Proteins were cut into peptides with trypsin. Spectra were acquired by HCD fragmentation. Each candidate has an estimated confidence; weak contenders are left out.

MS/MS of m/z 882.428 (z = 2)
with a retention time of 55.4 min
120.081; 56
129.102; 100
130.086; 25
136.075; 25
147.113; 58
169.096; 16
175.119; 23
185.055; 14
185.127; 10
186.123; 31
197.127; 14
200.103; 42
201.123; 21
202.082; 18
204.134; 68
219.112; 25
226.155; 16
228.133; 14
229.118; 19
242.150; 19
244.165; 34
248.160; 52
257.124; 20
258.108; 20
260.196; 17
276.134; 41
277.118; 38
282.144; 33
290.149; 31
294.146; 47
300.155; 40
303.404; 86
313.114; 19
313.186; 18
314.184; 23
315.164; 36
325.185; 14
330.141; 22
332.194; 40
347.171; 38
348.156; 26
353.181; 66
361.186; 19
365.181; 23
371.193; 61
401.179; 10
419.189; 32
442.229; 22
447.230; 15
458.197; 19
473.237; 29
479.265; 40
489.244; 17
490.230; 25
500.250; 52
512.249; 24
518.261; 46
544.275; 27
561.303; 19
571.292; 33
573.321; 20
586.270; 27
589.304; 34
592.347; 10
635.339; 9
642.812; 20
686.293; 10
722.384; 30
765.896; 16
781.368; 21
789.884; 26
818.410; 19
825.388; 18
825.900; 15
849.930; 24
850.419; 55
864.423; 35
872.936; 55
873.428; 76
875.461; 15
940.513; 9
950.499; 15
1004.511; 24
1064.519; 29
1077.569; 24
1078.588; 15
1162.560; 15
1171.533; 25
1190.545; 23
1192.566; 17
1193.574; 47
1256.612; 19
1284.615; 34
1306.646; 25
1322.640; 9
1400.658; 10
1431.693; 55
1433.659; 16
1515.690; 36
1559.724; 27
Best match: SNQQLENDLSLM[Oxidation]DIK (confidence 0.99)
Theoretical neutral mass: 1762.8407 Da
Explained intensity: 19%
Bonds covered: 10 of 14
Observed mass: 1762.841 Da
Identified fragments: 129.10 [y1-H2O], 130.09 [y1-NH3], 147.11 [y1], 185.06 [b2-NH3], 202.08 [b2], 260.20 [y2], 313.11 [b3-NH3], 330.14 [b3], 458.20 [b4], 571.29 [b5], 635.34 [y5], 722.38 [y6], 873.43 [precursor-H2O(2+)], 950.50 [y8], 1064.52 [y9], 1193.57 [y10], 1306.65 [y11]